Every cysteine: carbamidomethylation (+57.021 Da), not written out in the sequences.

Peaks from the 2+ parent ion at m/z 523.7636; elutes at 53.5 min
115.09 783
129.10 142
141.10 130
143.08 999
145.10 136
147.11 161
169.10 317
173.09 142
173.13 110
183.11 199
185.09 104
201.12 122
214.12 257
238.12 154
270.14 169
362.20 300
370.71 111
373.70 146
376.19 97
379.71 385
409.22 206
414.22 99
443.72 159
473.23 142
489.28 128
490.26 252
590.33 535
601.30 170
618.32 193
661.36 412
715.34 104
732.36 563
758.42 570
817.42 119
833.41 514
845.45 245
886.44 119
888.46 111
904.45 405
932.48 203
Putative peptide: AAATNQQGSAK (0.99)
Modified residues: none
Chemical formula: C41H71N15O17
Calculated monoisotopic mass: 1045.5152 Da
Precursor mass error: -2.5 ppm
Share of listed intensity explained: 55%
Backbone bonds with an ion: 7 of 10
Protein match: F-box-like/WD repeat-containing protein TBL1XR1 (Tbl1xr1, Q8BHJ5)
Stretches of unproven order: G8-A10
Fragment ions: 115.09 (a2); 129.10 (y1-H2O); 143.08 (b2); 145.10 (internal AT-CO); 147.11 (y1); 173.09 (internal AT); 201.12 (y2-NH3); 214.12 (b3); 362.20 (y4); 443.72 (y9-H2O²⁺); 473.23 (y5-NH3); 490.26 (y5); 601.30 (y6-NH3); 618.32 (y6); 715.34 (y7-NH3); 732.36 (y7); 833.41 (y8); 886.44 (y9-H2O); 904.45 (y9)

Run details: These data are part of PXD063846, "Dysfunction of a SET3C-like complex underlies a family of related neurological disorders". The sample was taken from Mus musculus. Conditions of this sample: strain: Flp-In T-REx 293; material: cells; genotype: TBLR1 knockout; treatment: bait: wild-type TBLR1-mCherry. Protease for the digest: trypsin. Fragmentation by HCD.